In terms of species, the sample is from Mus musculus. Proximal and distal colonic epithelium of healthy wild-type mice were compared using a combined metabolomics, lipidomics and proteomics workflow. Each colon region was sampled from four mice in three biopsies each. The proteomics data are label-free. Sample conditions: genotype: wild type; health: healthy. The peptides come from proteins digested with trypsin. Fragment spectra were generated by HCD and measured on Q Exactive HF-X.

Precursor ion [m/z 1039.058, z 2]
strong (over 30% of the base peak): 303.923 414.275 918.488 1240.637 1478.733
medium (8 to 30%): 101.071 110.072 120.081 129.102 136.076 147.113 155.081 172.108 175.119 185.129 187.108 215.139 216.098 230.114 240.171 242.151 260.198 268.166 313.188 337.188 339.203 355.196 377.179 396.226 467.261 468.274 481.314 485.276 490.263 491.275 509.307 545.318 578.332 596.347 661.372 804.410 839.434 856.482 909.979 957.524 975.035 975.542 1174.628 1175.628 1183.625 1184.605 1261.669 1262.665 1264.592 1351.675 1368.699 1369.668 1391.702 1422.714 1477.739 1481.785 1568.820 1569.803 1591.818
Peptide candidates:
- GALPGISIQGPEGNLQMPGIK - 0.99
Modified residues: none | Calculated monoisotopic mass: 2076.1038 Da | Explained intensity: 55% | Bonds covered: 14 of 20 | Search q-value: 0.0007 | Protein match: AHNAK nucleoprotein (Ahnak, E9Q616) | Species: Mus musculus | Residues whose order the peaks leave open: G1-A2, P11-E12, G13-Q16, P18-G19
Matched peaks: 101.071 -> a2, 129.102 -> y1-H2O, 147.113 -> y1, 155.081 -> internal PG, 185.129 -> internal AL, 242.151 -> b3, 260.198 -> y2, 268.166 -> internal LPG, 339.203 -> b4, 355.196 -> internal PGIS, 396.226 -> b5, 414.275 -> y4, 481.314 -> a6, 509.307 -> b6, 545.318 -> y5, 578.332 -> b7-H2O, 596.347 -> b7, 909.979 -> y18-NH3²⁺, 918.488 -> y18²⁺, 957.524 -> y9, 975.035 -> y19²⁺, 975.542 -> y19²⁺ 13C, 1183.625 -> y11, 1240.637 -> y12, 1351.675 -> y13-NH3, 1368.699 -> y13, 1481.785 -> y14, 1568.820 -> y15